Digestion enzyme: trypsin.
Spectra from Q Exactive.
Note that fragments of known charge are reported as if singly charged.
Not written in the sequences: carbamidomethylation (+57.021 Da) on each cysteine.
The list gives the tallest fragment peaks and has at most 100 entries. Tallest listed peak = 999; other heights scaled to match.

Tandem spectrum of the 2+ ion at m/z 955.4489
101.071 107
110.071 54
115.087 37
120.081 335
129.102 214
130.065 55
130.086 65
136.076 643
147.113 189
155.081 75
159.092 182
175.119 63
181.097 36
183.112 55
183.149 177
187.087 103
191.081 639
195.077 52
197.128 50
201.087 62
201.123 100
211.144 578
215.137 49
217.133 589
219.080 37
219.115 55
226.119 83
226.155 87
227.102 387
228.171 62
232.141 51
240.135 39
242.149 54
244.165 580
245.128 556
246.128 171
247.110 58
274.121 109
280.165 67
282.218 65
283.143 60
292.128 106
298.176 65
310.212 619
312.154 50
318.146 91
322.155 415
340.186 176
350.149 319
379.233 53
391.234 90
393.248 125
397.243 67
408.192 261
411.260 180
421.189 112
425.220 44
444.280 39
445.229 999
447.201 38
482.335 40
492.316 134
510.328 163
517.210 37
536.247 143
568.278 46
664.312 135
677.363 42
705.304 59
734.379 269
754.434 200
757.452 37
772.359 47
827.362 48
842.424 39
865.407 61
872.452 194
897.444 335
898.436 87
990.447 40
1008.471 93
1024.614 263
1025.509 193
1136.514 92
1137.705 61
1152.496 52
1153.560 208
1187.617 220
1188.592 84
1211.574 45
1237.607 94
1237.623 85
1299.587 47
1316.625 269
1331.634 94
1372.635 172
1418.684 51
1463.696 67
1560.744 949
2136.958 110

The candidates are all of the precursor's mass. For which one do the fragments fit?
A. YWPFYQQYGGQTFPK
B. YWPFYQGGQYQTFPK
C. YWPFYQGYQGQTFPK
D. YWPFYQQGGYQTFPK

Answer: A

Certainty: 99%
Labelled peaks: 147.113 = y1 +K, 244.165 = y2 +P, 391.234 = y3 +F, 677.363 = y6 +GQT, 734.379 = y7 +G, 897.444 = y8 +Y, 1025.509 = y9 +Q, 1153.560 = y10 +Q, 1316.625 = y11 +Y, 1463.696 = y12 +F, 1560.744 = y13 +P, 350.149 = b2 +YW, 447.201 = b3 +P, 129.102 = y1-H2O, 130.086 = y1-NH3, 226.155 = y2-H2O, 1008.471 = y9-NH3, 568.278 = y10-H2O++, 1299.587 = y11-NH3, 772.359 = y13-NH3++, 865.407 = y14-NH3++, 322.155 = a2, 408.192 = int PFY, 536.247 = int PFYQ, 664.312 = int PFYQQ, 101.071 = imm. Q, 120.081 = imm. F, 136.076 = imm. Y, 159.092 = imm. W